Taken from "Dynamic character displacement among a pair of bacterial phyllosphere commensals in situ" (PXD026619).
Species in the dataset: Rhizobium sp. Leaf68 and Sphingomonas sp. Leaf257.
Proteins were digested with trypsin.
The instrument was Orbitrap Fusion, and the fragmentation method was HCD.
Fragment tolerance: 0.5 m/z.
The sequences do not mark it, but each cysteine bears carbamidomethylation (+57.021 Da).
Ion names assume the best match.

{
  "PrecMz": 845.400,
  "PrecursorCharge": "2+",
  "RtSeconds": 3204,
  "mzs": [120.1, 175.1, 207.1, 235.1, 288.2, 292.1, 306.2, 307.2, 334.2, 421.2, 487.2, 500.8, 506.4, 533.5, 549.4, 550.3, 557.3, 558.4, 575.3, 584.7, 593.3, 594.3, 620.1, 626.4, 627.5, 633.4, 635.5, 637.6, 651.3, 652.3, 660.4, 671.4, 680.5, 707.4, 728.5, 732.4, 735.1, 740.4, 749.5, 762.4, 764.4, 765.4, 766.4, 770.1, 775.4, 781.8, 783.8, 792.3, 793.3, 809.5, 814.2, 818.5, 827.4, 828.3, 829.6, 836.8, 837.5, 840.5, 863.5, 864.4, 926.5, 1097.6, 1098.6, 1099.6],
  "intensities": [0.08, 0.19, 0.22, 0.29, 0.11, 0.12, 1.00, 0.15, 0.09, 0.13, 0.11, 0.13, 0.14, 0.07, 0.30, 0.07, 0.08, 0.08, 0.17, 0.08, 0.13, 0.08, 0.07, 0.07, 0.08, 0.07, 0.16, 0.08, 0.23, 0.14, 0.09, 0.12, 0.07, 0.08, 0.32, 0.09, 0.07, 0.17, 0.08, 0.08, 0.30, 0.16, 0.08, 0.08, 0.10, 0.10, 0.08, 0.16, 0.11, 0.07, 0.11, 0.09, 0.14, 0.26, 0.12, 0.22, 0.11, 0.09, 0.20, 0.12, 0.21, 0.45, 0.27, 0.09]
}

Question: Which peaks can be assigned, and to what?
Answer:
mz,ion
120.1,imm(F)
175.1,y1
207.1,a2
235.1,b2
288.2,y2-18
292.1,b3
306.2,y2
421.2,y3 or b4
500.8,y8^2+
549.4,y9^2+
575.3,b6-18
593.3,b6
633.4,y5-18
635.5,y11^2+ or b12^2+
651.3,y5
728.5,y13^2+
764.4,y6
765.4,y6 isotope
809.5,b8-18
827.4,b8
863.5,y7
864.4,y7 isotope
926.5,b9
1097.6,y9
1098.6,y9 isotope

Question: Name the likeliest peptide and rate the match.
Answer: SFGETAPHVITEDMR
Confidence: high

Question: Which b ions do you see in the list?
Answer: b2, b3, b6, b8 and b9.

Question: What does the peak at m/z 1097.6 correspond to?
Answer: m/z 1097.6 represents y9, namely the last 9 residues (PHVITEDMR), charge 1+.

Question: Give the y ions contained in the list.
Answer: y1, y2, y5, y6, y7, y8, y9 and y13.

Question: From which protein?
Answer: Metallophosphoesterase (N4G62_02300, A0ABU5LLQ6, Sphingomonas sanguinis), residues 241 to 255.